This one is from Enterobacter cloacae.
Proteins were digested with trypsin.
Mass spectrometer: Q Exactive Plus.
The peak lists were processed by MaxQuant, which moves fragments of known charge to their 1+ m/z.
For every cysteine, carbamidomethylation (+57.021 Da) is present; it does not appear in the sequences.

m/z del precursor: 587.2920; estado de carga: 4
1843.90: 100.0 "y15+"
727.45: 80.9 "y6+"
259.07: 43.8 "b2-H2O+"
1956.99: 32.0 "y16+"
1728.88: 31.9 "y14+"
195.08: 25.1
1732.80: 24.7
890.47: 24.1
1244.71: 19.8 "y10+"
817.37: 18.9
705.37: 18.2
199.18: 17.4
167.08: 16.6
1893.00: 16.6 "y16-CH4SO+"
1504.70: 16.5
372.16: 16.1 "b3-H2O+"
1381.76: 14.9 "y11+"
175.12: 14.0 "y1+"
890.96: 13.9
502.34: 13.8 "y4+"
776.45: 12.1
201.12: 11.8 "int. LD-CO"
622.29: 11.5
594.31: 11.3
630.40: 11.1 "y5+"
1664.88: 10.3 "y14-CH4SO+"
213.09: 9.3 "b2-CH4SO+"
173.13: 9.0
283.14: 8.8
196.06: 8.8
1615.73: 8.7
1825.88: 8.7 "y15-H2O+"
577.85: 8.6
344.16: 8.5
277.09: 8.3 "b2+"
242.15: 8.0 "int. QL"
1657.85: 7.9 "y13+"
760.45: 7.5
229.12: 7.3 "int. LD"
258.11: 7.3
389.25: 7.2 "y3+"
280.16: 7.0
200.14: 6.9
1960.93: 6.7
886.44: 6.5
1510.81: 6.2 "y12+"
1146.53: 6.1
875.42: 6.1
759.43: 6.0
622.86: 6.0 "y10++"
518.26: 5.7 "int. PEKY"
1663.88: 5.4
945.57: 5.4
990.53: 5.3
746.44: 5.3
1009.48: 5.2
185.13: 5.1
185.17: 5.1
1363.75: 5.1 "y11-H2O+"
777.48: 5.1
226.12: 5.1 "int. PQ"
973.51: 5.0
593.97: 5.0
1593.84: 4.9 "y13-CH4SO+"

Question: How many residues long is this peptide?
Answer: Its length is 19 residues.

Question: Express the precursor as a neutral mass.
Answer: First m/z − 1.00728, then × 4: 2345.139 Da.

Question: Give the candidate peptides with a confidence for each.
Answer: {"EM[+15.9949]LLDAM[+15.9949]EHPEKYPQLTIR": "secure"}

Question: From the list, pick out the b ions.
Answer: b2.

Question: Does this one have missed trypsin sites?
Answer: Missed sites: 1, after K12.

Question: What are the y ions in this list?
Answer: y1, y3, y4, y5, y6, y10, y11, y12, y13, y14, y15 and y16.